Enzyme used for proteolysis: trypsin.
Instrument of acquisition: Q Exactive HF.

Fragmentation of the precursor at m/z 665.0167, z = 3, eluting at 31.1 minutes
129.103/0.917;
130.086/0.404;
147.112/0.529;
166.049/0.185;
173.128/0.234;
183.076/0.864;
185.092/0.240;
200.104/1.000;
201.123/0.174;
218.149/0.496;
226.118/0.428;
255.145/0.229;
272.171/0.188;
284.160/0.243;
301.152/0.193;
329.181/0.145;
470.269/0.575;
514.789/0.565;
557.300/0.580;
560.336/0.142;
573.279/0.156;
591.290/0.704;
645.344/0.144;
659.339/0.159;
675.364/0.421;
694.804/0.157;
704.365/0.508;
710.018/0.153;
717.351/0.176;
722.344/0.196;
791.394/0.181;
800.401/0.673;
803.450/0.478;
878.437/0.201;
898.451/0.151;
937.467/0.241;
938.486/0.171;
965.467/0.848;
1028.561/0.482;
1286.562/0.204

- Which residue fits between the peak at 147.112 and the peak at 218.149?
  The gap comes to 71.037. The residue that fits is alanine (A), residue mass 71.037.

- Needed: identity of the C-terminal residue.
  Lysine, written K.

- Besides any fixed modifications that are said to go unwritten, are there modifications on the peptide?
  None to report.

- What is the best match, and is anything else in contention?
  RYPSSISSSPQKDLTQAK [99%]

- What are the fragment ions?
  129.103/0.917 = y1-H2O;
130.086/0.404 = y1-NH3;
147.112/0.529 = y1;
166.049/0.185 = ?;
173.128/0.234 = ?;
183.076/0.864 = ?;
185.092/0.240 = internal PS;
200.104/1.000 = internal QA;
201.123/0.174 = y2-NH3;
218.149/0.496 = y2;
226.118/0.428 = internal PQ;
255.145/0.229 = ?;
272.171/0.188 = ?;
284.160/0.243 = ?;
301.152/0.193 = internal TQA;
329.181/0.145 = y3-NH3;
470.269/0.575 = ?;
514.789/0.565 = y9 2+;
557.300/0.580 = ?;
560.336/0.142 = y5;
573.279/0.156 = b5-H2O;
591.290/0.704 = b5;
645.344/0.144 = y12 2+;
659.339/0.159 = precursor-NH3 3+;
675.364/0.421 = y6;
694.804/0.157 = ?;
704.365/0.508 = b6;
710.018/0.153 = ?;
717.351/0.176 = b13 2+;
722.344/0.196 = ?;
791.394/0.181 = b7;
800.401/0.673 = ?;
803.450/0.478 = y7;
878.437/0.201 = b8;
898.451/0.151 = ?;
937.467/0.241 = a9;
938.486/0.171 = ?;
965.467/0.848 = b9;
1028.561/0.482 = y9;
1286.562/0.204 = ?

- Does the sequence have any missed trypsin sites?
  n = 2; after R1 and K12.

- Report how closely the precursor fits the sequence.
  Theory gives m/z 665.0165; the error is then +0.3 ppm.

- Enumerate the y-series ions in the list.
  y1, y2, y5, y6, y7, y9 and y12.